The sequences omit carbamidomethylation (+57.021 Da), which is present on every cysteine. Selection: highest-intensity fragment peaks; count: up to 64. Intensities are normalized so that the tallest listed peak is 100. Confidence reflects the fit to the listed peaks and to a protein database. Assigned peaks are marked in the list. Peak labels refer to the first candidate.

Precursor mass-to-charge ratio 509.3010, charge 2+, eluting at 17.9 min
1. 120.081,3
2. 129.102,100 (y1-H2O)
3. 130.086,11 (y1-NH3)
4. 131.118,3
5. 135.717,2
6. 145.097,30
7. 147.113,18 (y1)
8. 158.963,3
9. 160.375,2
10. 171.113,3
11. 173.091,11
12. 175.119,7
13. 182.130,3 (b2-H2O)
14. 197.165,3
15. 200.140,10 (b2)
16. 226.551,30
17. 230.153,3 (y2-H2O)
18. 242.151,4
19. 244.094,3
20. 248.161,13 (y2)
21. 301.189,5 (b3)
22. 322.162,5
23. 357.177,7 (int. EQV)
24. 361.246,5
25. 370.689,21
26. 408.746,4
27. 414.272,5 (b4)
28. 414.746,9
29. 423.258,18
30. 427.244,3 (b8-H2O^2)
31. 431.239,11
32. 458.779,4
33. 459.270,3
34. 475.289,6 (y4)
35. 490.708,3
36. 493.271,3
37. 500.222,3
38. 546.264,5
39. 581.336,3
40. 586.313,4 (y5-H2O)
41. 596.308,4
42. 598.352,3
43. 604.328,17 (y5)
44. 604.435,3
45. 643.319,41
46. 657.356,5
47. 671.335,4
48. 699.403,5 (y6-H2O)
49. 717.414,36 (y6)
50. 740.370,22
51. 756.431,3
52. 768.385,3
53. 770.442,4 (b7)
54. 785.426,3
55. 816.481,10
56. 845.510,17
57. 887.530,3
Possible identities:
#1 AKTIEQVTK, 0.99
Elemental formula: C44H80N12O15
Calculated monoisotopic mass: 1016.5866 Da
Bonds covered: 6 of 8
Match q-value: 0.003
Specificity: one end was not made by the enzyme
Order taken from the database: A1-K2, Q6-V7

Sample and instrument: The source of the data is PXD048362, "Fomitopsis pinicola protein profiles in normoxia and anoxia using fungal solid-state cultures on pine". Taxon: Fomitopsis pinicola. Digestion: trypsin. For these measurements the instrument was Orbitrap Exploris 480.